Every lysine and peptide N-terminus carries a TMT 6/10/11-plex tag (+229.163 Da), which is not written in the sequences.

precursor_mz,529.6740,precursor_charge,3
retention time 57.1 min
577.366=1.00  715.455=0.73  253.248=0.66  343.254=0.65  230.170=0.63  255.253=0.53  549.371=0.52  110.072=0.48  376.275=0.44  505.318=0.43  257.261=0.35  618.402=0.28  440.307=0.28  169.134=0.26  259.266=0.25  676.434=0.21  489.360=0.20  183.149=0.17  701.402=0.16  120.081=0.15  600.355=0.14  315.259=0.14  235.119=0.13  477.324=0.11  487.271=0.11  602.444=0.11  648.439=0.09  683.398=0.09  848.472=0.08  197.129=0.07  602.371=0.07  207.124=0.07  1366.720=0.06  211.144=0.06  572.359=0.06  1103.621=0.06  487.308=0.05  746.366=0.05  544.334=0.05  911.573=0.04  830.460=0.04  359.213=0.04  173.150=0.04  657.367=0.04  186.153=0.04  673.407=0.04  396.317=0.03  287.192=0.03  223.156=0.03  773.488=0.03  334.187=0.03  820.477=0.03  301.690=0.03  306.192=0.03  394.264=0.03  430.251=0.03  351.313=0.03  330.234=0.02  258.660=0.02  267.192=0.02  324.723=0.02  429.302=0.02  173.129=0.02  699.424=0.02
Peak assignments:
376.275,y(1) +K
505.318,y(2) +E
618.402,y(3) +L
715.455,y(4) +P
911.573,y(6) +PV
343.254,b(1) +L
440.307,b(2) +P
577.366,b(3) +H
676.434,b(4) +V
773.488,b(5) +P
487.308,y(2)-H2O
315.259,a(1)
549.371,a(3)
648.439,a(4)
169.134,internal VP-CO
183.149,internal PL-CO
197.129,internal VP
207.124,internal PH-CO
211.144,internal PL
235.119,internal PH
334.187,internal PHV
110.072,Imm-H
230.170,whole tag
Best candidate: LPHVPVPLEK
ID confidence: 0.99
Explained intensity: 63% | Protein: 4-hydroxy-tetrahydrodipicolinate synthase (KIW84_044989, A0A9D4XHV2) | Stretches of unproven order: none
Looks chimeric with: EAGLTFHLLK, 3+, precursor 529.66. Ions: b(2) 430.251, b(3) 487.271, y(2) 489.360, b(4) 600.355, y(3) 602.444, b(5) 701.402, b(6) 848.472

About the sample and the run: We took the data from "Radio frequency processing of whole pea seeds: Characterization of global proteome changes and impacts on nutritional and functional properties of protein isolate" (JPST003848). The sample comes from Lathyrus oleraceus subsp. oleraceus. Conditions of this sample: material: seed protein isolate. Protease: trypsin. Tandem mass spectra were obtained on Q Exactive.